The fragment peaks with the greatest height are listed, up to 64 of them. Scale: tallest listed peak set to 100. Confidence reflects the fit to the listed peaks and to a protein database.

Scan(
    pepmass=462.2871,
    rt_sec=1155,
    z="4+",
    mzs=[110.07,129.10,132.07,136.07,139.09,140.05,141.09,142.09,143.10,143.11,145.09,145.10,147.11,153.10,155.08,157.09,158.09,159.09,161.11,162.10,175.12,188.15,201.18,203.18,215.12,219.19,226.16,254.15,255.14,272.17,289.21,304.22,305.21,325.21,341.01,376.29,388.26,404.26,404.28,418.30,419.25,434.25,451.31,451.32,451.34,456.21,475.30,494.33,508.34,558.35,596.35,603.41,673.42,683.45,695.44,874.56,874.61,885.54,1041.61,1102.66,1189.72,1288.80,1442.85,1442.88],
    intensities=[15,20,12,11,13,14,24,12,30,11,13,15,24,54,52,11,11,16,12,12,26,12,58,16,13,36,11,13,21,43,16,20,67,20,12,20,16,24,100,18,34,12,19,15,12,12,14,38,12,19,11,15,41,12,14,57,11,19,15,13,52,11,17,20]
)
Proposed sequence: (itraq8)-VPGVSDIGLK(itraq8)PR
Chance of being right: 99%
Close rivals: none in contention
Monoisotopic mass: 1845.1297 Da
Precursor error: -5.6 ppm
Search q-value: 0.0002
Measured neutral mass: 1845.119 Da
Ion assignments:
m/z 175.12: y1+
m/z 272.17: y2+
m/z 874.56: y5+
m/z 494.33: y6++
m/z 1189.72: y8+
m/z 1288.80: y9+
m/z 673.42: y10++
m/z 1442.85: y11+
m/z 404.28: b1+
m/z 558.35: b3+
m/z 158.09: y1-NH3+
m/z 255.14: y2-NH3+
m/z 376.29: a1+
m/z 254.15: int. PGV
m/z 456.21: int. PGVSD
m/z 603.41: int. GLK(itraq8)

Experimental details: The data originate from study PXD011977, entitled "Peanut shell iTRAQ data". The sample derives from Arachis hypogaea. Sample conditions: run type: fraction series; material: shell; extract: high-pH reversed-phase peptide fraction; itraq channels: mixed treatment conditions. Digest: trypsin. These spectra were measured on TripleTOF 5600.